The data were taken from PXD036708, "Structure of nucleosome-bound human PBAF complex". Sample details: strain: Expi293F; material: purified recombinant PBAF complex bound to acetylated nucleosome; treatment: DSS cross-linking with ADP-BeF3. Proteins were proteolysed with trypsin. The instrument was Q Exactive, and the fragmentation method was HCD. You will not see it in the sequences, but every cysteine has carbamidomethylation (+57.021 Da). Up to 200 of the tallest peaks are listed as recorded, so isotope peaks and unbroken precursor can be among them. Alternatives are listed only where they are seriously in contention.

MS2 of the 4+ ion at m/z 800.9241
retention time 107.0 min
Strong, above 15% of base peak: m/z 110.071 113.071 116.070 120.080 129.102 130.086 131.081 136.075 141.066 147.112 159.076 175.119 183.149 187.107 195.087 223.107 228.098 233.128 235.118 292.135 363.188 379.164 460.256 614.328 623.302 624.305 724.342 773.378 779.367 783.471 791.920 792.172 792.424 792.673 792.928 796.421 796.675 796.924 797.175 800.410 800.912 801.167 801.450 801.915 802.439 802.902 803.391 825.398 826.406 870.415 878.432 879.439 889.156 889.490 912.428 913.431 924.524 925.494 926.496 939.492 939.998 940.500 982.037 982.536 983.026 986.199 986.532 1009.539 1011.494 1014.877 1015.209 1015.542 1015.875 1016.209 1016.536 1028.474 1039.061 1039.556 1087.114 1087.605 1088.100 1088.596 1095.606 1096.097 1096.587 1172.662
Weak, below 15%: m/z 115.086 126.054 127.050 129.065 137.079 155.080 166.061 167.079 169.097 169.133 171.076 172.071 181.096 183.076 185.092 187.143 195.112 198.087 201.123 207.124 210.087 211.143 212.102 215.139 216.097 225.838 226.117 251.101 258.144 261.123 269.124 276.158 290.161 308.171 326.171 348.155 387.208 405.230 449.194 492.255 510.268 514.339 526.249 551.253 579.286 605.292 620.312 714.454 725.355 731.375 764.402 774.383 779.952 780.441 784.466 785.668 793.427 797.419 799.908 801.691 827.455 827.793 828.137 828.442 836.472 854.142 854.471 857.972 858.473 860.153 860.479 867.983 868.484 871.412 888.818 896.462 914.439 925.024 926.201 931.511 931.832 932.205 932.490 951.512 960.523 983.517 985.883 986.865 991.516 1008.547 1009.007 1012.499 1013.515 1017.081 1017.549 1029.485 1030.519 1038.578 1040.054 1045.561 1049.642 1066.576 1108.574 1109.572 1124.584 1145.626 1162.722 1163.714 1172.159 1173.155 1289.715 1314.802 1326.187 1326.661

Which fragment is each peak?
110.071,imm. H
129.102,y1-H2O
130.086,y1-NH3
131.081,a2
136.075,imm. Y
137.079,imm. Y isotope
141.066,b2-H2O
147.112,y1
159.076,b2
167.079,int SP-H2O
169.097,int VS-H2O
183.149,int IP-CO
185.092,int SP
187.107,int VS
195.087,int HG
198.087,int QS-H2O
207.124,int PH-CO
211.143,int IP
216.097,int QS
223.107,int SY-CO
228.098,b3-H2O
233.128,int PY-CO
235.118,int PH
251.101,int SY
258.144,y2-H2O
261.123,int PY
276.158,y2
308.171,int HGI
326.171,int PID
348.155,int PYS
363.188,y3
449.194,b9-H2O 2+
526.249,y4
605.292,y5-H2O
623.302,y5
624.305,y5 isotope
724.342,y6
725.355,b14-NH3 2+
796.421,prec-H2O 4+
796.675,prec-NH3 4+
796.924,prec-NH3 4+ isotope
797.175,prec-NH3 4+ 2nd isotope
825.398,y7
826.406,y7 isotope
827.455,y22 3+
827.793,y22 3+ isotope
867.983,y15 2+
868.484,y15 2+ isotope
888.818,y24 3+
889.156,y24 3+ isotope
889.490,y24 3+ 2nd isotope
912.428,y8
913.431,y8 isotope
914.439,y8 2nd isotope
924.524,y16 2+
925.024,y16 2+ isotope
931.511,y25 3+
982.037,y17 2+
982.536,y17 2+ isotope
985.883,y26 3+
1011.494,y9
1012.499,y9 isotope
1014.877,y27 3+
1015.209,y27 3+ isotope
1015.542,y27 3+ 2nd isotope
1015.875,y27 3+ 3rd isotope
1028.474,b10
1029.485,b10 isotope
1038.578,y18 2+
1039.061,b19 2+
1039.556,b19 2+ isotope
1040.054,b19 2+ 2nd isotope
1087.114,y19 2+
1095.606,b20 2+
1124.584,y10
1172.159,y21 2+
1172.662,y21 2+ isotope
1173.155,y21 2+ 2nd isotope
1289.715,b24 2+

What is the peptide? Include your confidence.
GTSYQSPHGIPIDLLDRLLIVSTTPYSEK (0.99)